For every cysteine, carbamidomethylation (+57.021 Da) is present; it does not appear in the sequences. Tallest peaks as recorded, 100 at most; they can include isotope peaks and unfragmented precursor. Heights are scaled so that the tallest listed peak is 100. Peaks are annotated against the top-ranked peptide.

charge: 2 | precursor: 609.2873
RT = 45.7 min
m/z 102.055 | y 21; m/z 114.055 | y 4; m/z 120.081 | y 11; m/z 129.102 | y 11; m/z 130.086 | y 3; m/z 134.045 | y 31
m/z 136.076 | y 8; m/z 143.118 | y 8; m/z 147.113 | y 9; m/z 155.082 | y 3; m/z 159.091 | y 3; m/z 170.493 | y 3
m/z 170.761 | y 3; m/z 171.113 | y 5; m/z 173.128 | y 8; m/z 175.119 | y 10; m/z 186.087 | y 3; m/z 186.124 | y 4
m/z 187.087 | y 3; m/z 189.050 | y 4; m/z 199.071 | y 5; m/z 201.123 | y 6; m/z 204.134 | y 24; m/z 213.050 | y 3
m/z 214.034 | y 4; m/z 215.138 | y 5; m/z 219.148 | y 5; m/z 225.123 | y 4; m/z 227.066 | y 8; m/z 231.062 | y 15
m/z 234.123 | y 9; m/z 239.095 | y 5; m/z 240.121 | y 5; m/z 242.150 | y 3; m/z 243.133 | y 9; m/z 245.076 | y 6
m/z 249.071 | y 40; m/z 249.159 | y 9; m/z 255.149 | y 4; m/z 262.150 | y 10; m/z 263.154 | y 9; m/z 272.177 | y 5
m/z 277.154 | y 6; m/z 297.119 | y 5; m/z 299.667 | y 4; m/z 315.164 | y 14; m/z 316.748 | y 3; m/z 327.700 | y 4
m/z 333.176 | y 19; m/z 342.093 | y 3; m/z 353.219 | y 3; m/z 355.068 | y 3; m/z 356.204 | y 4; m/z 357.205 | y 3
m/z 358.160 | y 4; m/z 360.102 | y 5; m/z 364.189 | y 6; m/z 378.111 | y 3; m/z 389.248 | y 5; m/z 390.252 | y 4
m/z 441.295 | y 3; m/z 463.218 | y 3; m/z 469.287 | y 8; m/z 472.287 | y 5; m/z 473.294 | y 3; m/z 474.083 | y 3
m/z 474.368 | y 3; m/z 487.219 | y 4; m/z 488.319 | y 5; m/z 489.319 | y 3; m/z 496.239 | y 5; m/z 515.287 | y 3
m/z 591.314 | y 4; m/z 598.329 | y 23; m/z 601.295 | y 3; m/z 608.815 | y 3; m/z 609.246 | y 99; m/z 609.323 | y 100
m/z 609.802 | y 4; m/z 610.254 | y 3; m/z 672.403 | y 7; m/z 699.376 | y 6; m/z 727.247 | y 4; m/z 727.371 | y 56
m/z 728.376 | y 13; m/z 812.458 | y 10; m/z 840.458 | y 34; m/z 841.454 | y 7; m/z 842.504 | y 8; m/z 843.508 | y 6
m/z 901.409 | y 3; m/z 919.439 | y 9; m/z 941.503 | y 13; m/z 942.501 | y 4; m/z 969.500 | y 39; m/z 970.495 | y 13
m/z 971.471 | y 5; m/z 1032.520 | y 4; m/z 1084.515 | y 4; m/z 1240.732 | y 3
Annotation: 727.371 b(6), 249.071 y(2), 969.500 b(8), 840.458 b(7), 134.045 y(1), 598.329 b(5), 102.055 imm. E, 231.062 y(2)-18, 970.495 b(8) isotope, 728.376 b(6) isotope, 941.503 a(8), 812.458 a(7), 469.287 b(4), 841.454 b(7) isotope, 699.376 a(6), 364.189 b(6)(2+), 360.102 y(3)-18, 1084.515 b(9), 356.204 b(3), 358.160 int(LED), 299.667 b(5)(2+), 942.501 a(8) isotope, 441.295 a(4), 378.111 y(3)
Peptide call: RAQLEELEDD
How sure: secure, 99%
Also possible: -
Error: +2.4 ppm
Intensity explained: 37%
Bonds covered: 7 of 9
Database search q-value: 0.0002
Protein: Uncharacterized protein (AXG93_3671s1280, A0A176WH50)

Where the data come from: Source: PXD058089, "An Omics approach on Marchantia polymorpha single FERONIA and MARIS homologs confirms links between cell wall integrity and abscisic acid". Origin (species): Marchantia polymorpha. Experimental condition: run type: fraction series; material: thallus with rhizoids; pooled conditions: Tak-1, Tak-2, Mpfer-1, Mpmri-1; extract: strong cation exchange fractionation; fraction: SCX fraction 6. Proteolytic enzyme: trypsin. MS/MS on Q Exactive Plus, fragmentation by HCD.